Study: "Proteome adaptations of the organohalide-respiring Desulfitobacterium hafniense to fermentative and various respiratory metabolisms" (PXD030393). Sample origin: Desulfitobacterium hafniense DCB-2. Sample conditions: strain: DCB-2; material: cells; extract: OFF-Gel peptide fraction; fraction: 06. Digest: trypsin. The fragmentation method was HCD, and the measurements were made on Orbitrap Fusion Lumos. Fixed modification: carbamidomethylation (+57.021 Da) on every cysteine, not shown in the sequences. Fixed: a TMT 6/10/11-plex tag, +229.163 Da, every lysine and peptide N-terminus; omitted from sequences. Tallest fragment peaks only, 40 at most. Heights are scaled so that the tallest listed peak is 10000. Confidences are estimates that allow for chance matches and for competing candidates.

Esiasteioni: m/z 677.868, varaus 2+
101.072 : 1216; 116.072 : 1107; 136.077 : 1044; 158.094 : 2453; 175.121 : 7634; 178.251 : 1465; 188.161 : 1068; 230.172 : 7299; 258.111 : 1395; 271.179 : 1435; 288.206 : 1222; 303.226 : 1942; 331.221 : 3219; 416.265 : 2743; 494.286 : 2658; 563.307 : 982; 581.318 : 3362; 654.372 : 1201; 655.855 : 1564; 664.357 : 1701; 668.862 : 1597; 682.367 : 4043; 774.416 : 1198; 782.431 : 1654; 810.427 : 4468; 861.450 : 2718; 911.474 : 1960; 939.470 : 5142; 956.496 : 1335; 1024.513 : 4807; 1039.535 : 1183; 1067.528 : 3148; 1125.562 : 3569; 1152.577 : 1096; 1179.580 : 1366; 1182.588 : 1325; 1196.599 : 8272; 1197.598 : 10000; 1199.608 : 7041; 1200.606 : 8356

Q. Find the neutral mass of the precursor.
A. (m/z − 1.00728) × 2 = 1353.721 Da.

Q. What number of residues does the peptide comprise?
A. Residue count: 9.

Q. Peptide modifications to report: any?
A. No.

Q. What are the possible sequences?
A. TYSTQEQLR (almost certain)

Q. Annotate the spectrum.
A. y1 175.121, y2 288.206, y3 416.265, y6 774.416, y7 861.450, y8 1024.513, b1 331.221, b2 494.286, b3 581.318, b4 682.367, b5 810.427, b6 939.470, b7 1067.528, y1-17 158.094, y2-17 271.179, b3-18 563.307, b4-18 664.357, a1 303.226, a4 654.372, a5 782.431, a6 911.474, a7 1039.535, precursor-18(2+) 668.862, internal-QE 258.111, imm. Q 101.072, imm. Y 136.077, intact tag 230.172

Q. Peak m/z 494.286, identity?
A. m/z 494.286, ion b2, the first 2 residues (TY), charge 1+.

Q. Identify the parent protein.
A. Binding-protein-dependent transport systems inner membrane component (Dhaf_3019, B8FZY1), residues 89 to 97.

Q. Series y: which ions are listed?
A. y1, y2, y3, y6, y7 and y8.